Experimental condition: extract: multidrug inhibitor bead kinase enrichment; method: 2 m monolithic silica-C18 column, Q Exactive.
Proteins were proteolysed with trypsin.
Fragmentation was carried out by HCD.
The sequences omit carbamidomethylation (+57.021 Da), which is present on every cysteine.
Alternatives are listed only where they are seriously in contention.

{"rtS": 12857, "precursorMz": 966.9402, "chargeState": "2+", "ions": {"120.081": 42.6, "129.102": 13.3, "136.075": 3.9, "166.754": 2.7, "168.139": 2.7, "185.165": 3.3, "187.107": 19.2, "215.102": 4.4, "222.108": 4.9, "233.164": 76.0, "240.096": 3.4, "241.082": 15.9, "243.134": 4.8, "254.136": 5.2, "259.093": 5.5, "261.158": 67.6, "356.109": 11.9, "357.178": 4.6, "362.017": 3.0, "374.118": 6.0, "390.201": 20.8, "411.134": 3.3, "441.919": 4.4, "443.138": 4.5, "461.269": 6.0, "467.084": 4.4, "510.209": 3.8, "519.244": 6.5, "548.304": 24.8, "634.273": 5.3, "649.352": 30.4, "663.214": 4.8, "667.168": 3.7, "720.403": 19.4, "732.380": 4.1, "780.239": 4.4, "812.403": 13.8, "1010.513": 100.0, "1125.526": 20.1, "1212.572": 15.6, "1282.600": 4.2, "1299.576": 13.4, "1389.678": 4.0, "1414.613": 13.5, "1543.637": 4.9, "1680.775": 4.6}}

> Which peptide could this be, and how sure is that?
- FLEEN(+0.98)SSDPTYTSSLGGK, very high, 99%

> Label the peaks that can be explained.
ion	m/z
y5	461.269
y6	548.304
y7	649.352
y8	812.403
y10	1010.513
y11	1125.526
y12	1212.572
y14	1414.613
b2	261.158
b3	390.201
b4	519.244
b5	634.273
y1-18	129.102
y2-17	187.107
y13-17	1282.600
a2	233.164
EE-18 internal	241.082
LE internal	243.134
EE internal	259.093
EEN(+0.98)-18 internal	356.109
EEN(+0.98) internal	374.118
imm F	120.081
imm Y	136.075

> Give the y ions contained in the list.
y5, y6, y7, y8, y10, y11, y12 and y14.

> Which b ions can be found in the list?
b2, b3, b4 and b5.

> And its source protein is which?
Ephrin type-B receptor 4 (EPHB4, P54760), residues 764 to 781.

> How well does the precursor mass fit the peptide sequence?
Referenced to the computed m/z of 966.9391, the error is +1.1 ppm.